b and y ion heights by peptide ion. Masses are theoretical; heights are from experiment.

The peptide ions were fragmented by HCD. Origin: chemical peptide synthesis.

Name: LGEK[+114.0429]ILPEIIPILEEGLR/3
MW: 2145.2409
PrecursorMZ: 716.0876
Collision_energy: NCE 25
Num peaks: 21
345.224 1 y3
463.769 64 y8++
474.267 2 y4
497.782 8 b8++
520.311 6 y9++
542.293 1 b4
554.324 25 b9++
603.310 7 y5
610.866 6 b10++
655.377 6 b5
659.392 2 b11++
689.901 5 y12++
716.394 20 y6
768.461 18 b6
829.478 4 y7
926.531 100 y8
994.557 17 b8
1039.615 5 y9
1107.641 32 b9
1152.699 1 y10
1220.725 23 b10

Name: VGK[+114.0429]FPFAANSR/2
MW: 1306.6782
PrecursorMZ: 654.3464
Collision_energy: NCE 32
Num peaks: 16
175.119 1 y1
262.151 1 y2
376.194 2 y3
381.698 2 y7++
399.235 22 b3
447.231 11 y4
455.233 2 y8++
518.268 4 y5
546.303 13 b4
576.301 2 y9++
604.812 1 y10++
665.337 6 y6
762.389 100 y7
909.458 38 y8
1151.596 1 y9
1208.617 2 y10

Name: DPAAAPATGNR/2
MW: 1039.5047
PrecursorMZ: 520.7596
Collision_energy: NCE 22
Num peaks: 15
213.087 7 b2
284.124 26 b3
308.164 5 y6++
343.683 2 y7++
346.183 2 y3
355.161 44 b4
414.720 3 y9++
426.198 77 b5
447.231 2 y4
463.246 6 y10++
518.268 2 y5
615.321 100 y6
686.358 40 y7
757.395 18 y8
828.432 6 y9

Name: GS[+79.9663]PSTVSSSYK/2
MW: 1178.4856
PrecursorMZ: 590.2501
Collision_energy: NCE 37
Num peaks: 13
147.113 43 y1
225.027 2 b2
286.140 3 y5++
310.176 30 y2
386.198 2 y7++
397.208 20 y3
478.240 8 y9++
484.240 23 y4
571.272 60 y5
670.341 34 y6
771.388 40 y7
858.420 100 y8
955.473 7 y9

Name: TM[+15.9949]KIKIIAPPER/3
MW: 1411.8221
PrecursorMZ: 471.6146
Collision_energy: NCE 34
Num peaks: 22
175.119 19 y1
249.090 9 b2
249.637 39 y4++
304.162 2 y2
309.686 2 b5++
366.228 6 b6++
377.185 6 b3
401.214 39 y3
422.770 2 b7++
458.288 2 b8++
462.287 5 y8++
490.269 11 b4
498.267 100 y4
569.304 58 y5
582.877 4 y10++
618.364 4 b5
656.394 2 y11++
682.388 27 y6
731.448 9 b6
795.472 8 y7
923.567 3 y8
1036.651 1 y9